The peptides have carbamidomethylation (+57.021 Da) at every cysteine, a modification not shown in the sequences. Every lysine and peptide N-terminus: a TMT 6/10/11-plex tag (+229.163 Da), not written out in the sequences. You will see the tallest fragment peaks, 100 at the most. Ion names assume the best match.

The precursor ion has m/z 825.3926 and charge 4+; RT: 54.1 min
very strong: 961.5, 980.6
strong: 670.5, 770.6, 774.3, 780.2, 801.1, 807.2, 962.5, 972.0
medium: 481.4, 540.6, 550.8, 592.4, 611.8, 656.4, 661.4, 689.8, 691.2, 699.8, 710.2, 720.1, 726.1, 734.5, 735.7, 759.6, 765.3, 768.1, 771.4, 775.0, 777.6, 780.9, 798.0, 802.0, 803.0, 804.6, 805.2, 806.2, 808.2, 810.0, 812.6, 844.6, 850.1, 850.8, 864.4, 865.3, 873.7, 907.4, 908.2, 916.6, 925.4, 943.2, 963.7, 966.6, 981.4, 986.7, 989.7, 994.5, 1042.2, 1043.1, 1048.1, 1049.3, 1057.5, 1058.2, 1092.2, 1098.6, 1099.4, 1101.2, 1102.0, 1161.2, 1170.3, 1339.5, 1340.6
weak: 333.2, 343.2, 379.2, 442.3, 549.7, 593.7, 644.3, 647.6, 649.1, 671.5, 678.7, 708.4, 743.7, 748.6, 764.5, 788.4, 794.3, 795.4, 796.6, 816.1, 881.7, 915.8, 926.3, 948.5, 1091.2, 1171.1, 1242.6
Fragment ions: 807.2 y8; 864.4 y9 +G; 961.5 y10 +P; 481.4 y10(2+); 1098.6 y11 +H; 1242.6 y13 +GS; 1339.5 y14 +P; 670.5 y14(2+); 806.2 y17(2+) +GSQ; 850.1 y18(2+) +S; 994.5 y21(2+) +SSN[+0.9840]; 442.3 b2 +LV; 801.1 b15(2+); 916.6 b18(2+) +SGS; 980.6 b19(2+) +Q; 780.2 b23(3+); 1042.2 b32(3+); 1092.2 b22-H2O(2+); 972.0 b19-H2O(2+) or b19-NH3(2+); 1101.2 b22(2+) or y24-H2O(2+); 808.2 y8 M+1; 962.5 y10 M+1; 1340.6 y14 M+1
Peptide: LVPRPGSGSSSGSSN[+0.9840]SGSQPGSHPGSQSGSGER (prob. 90%)
Elemental formula: C128[13C]4H213N44[15N]O54 | Bonds covered: 12 of 32 | Taxon: Homo sapiens

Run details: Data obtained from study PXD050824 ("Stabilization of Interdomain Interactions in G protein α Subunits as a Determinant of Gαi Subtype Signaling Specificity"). Organism(s): Homo sapiens. The proteins had been digested by trypsin. The measurements used Orbitrap Fusion as the mass spectrometer and CID for fragmentation. Fragment masses are of low resolution, good to about 0.5 m/z.